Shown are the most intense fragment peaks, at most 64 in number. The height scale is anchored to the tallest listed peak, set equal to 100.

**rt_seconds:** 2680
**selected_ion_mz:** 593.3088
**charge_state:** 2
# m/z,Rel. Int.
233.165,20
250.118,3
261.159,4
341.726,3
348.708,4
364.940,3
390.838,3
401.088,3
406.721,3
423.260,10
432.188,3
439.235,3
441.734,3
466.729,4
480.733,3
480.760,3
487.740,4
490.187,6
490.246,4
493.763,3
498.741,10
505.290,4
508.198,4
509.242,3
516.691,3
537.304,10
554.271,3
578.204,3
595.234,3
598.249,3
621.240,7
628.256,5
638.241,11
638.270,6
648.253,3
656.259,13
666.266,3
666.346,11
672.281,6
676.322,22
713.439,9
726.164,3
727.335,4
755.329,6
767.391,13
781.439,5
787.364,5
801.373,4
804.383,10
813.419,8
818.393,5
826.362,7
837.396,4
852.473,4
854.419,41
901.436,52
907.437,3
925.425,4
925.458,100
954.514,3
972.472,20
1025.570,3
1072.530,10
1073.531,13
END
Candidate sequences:
1) IFASTENYLK (99%)
Chemical formula: C55H84N12O17
Monoisotopic mass: 1184.6077 Da
Precursor error: -4.0 ppm
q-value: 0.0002
Protein match: Nuclear cap binding protein subunit 1 (NCBP1, A0AAA9RYB6)
Protein positions: 199-208
Observed mass: 1184.603 Da
Order not fixed by the main ion series: Y8-K10
Identified fragments: a2 = 233.165 | b2 = 261.159 | y3 = 423.260 | y4 = 537.304 | y5 = 666.346 | y6 = 767.391 | y7-NH3 = 837.396 | y7 = 854.419 | y8 = 925.458 | y9 = 1072.530 | y9 isotope = 1073.531

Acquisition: The sample derives from Bos taurus. Cleaved with trypsin. Note that the instrument was timsTOF Pro.